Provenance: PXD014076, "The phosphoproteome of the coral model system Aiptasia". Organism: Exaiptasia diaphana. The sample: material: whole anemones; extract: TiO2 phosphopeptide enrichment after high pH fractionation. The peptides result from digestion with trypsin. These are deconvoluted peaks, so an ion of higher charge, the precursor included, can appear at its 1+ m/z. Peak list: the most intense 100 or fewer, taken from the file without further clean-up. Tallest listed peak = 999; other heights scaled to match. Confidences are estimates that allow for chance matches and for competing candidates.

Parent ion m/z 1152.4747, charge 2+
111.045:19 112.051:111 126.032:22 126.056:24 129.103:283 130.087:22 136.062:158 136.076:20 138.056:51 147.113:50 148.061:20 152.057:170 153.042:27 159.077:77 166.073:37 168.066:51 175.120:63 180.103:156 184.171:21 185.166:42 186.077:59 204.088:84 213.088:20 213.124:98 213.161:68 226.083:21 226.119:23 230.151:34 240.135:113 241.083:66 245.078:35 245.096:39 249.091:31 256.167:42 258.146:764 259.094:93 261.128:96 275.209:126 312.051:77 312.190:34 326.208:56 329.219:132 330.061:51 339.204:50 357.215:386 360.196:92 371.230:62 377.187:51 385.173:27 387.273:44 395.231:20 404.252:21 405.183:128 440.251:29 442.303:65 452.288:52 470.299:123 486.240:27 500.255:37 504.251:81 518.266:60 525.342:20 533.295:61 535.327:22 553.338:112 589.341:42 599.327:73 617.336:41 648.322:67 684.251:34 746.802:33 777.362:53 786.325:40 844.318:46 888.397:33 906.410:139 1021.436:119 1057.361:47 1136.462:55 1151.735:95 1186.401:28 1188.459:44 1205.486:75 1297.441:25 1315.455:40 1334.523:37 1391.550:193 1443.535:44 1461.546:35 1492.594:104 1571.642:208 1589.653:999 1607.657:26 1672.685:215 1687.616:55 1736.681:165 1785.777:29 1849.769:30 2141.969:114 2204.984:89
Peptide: TGVVIM[Oxidation]PTGES[Phospho]DDEEDEEKK
Conf.: 0.98
Alternatives: none
Elemental formula: C90H147N22O44PS | Error: -2.2 ppm | Matched intensity: 63% | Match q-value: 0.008 | Taxon: Exaiptasia diaphana | Observed mass: 2302.935 Da
Identified fragments:
  147.113 y1
  275.209 y2
  404.252 y3
  533.295 y4
  648.322 y5
  777.362 y6
  906.410 y7
  1021.436 y8
  1136.462 y9
  1687.616 y14
  844.318 y14^2
  159.077 b2
  258.146 b3
  357.215 b4
  470.299 b5
  617.336 b6
  129.103 y1-H2O
  130.087 y1-NH3
  888.397 y7-H2O
  1205.486 y10-H3PO4
  1334.523 y11-H3PO4
  1391.550 y12-H3PO4
  1492.594 y13-H3PO4
  746.802 y13-H3PO4^2
  1589.653 y14-H3PO4
  1736.681 y15-H3PO4
  1849.769 y16-H3PO4
  240.135 b3-H2O
  339.204 b4-H2O
  452.288 b5-H2O
  553.338 b6-CH4SO
  599.327 b6-H2O
  230.151 a3
  329.219 a4
  442.303 a5
  589.341 a6
  185.166 internal VI-CO
  213.161 internal VI
  241.083 internal EE-H2O
  245.078 internal DE
  245.096 internal M[Oxidation]P
  256.167 internal GVV
  259.094 internal EE
  261.128 internal IM[Oxidation]
  360.196 internal VIM[Oxidation]
  385.173 internal PTGE